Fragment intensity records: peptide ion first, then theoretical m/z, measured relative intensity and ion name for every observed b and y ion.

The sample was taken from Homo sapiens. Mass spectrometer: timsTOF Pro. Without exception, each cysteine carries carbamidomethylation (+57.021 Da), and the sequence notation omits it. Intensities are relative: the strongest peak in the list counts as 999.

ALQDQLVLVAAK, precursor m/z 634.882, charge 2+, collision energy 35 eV
<pre>
- (313.187,301) = b3
- (388.255,316) = y4
- (428.214,999) = b4
- (501.340,658) = y5
- (556.273,296) = b5
- (600.408,831) = y6
- (669.357,296) = b6
- (713.492,464) = y7
- (768.425,377) = b7
- (841.551,240) = y8
- (956.578,576) = y9
- (1084.636,275) = y10
</pre>

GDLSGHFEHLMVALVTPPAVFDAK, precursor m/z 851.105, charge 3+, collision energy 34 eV
<pre>
- (547.257,936) = b10^2
- (567.252,640) = b6
- (662.311,760) = b12^2
- (697.830,584) = b13^2
- (747.404,141) = y7
- (754.372,626) = b14^2
- (803.906,500) = b15^2
- (844.456,795) = y8
- (854.430,999) = b16^2
- (945.504,506) = y9
- (980.422,408) = b9
- (1228.694,464) = y12
- (1507.736,450) = b14
</pre>

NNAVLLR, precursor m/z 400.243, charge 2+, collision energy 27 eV
<pre>
- (288.203,567) = y2
- (401.287,594) = y3
- (500.355,999) = y4
- (512.283,648) = b5
- (571.393,972) = y5
- (685.436,918) = y6
</pre>

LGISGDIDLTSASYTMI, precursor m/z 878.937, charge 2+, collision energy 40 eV
<pre>
- (527.253,553) = y4
- (543.277,999) = b6
- (656.361,666) = b7
- (685.323,795) = y6
- (771.388,469) = b8
- (772.355,583) = y7
- (884.472,447) = b9
- (986.486,394) = y9
- (1230.621,371) = b13
- (1494.732,545) = b15
</pre>

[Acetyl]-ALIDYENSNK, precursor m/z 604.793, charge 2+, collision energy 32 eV
<pre>
- (261.156,424) = y2
- (348.188,291) = y3
- (462.231,132) = y4
- (591.273,99) = y5
- (861.399,383) = b7
- (948.431,999) = b8
- (1095.532,200) = y9
</pre>

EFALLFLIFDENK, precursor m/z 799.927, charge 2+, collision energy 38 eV
<pre>
- (348.155,690) = b3
- (461.239,999) = b4
- (505.225,604) = y4
- (652.294,352) = y5
- (721.392,733) = b6
- (765.378,431) = y6
- (834.476,755) = b7
- (878.462,288) = y7
- (947.560,417) = b8
- (1025.530,467) = y8
- (1138.614,446) = y9
- (1251.698,72) = y10
- (1322.735,568) = y11
</pre>